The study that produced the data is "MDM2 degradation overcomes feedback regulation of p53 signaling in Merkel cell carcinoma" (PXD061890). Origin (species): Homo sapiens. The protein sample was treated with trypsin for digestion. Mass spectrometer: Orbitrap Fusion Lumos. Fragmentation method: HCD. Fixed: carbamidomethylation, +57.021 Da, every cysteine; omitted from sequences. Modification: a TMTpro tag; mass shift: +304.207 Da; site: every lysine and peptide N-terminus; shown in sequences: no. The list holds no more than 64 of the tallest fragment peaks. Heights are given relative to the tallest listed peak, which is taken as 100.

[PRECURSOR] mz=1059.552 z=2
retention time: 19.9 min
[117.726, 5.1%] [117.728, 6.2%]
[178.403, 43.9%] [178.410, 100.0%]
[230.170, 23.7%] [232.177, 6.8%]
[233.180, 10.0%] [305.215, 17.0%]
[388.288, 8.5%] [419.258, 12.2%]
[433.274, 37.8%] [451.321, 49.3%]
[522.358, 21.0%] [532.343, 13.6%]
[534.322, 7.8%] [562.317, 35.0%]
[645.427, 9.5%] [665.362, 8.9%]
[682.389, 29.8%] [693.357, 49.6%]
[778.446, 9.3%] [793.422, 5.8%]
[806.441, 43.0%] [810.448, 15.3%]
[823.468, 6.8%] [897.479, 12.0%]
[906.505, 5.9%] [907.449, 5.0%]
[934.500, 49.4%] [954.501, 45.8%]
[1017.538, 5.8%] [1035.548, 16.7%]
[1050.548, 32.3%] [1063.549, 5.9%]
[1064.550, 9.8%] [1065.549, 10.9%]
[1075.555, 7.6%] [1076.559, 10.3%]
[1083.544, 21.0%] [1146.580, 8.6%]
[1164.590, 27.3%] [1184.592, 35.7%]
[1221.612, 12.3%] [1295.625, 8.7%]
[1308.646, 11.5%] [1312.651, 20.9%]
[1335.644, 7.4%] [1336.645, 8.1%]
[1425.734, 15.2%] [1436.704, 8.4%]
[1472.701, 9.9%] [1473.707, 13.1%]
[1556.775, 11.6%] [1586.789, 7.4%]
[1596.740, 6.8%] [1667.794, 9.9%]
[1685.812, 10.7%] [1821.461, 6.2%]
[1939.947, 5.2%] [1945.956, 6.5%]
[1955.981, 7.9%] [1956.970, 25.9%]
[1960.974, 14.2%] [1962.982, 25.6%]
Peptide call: QEMLQTEGSQCAK
Posterior probability: 90%
PTMs: only the fixed ones; Monoisotopic mass: 2117.0742 Da; Share of listed intensity explained: 61%; Bond coverage: 12 of 12; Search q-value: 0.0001; From protein: V-type proton ATPase subunit H (ATP6V1H, Q9UI12); Residues: 63-75; Species: Homo sapiens; Precursor neutral mass: 2117.089 Da
Fragment matches: 305.215 is cleaved tag | 433.274 is b1 | 451.321 is y1 | 522.358 is y2 | 534.322 is a2 | 562.317 is b2 | 665.362 is a3 | 682.389 is y3 | 693.357 is b3 | 778.446 is a4 | 793.422 is y4-17 | 806.441 is b4 | 810.448 is y4 | 897.479 is y5 | 906.505 is a5 | 934.500 is b5 | 954.501 is y6 | 1017.538 is b6-18 | 1035.548 is b6 | 1050.548 is precursor-18^2 | 1083.544 is y7 | 1146.580 is b7-18 | 1164.590 is b7 | 1184.592 is y8 | 1221.612 is b8 | 1295.625 is y9-17 | 1308.646 is b9 | 1312.651 is y9 | 1425.734 is y10 | 1436.704 is b10 | 1556.775 is y11 | 1596.740 is b11 | 1685.812 is y12